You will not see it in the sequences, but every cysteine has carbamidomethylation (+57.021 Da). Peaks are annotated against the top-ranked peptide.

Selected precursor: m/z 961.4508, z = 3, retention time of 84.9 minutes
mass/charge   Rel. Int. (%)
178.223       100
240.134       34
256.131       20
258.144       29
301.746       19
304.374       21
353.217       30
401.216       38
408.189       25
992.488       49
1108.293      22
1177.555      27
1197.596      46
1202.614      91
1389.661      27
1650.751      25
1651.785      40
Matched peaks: 240.134 -> b3-H2O, 258.144 -> b3, 353.217 -> b4-H2O, 401.216 -> y3, 992.488 -> y7, 1202.614 -> y9, 1650.751 -> y13
Interpretation: AVSIIECDMNVDFDAPLGYK(gg)EPER, low, 60%

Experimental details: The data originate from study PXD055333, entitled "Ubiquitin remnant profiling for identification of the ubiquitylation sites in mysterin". Sample: Homo sapiens. The sample: strain: HEK293T; material: cells; genotype: mysterin ATPase mutant (K2426A/K2775A) overexpression; extract: K-ε-GG ubiquitin remnant peptide enrichment. Protease for the digest: trypsin. Precursors were fragmented using HCD; instrument: Orbitrap Fusion Lumos.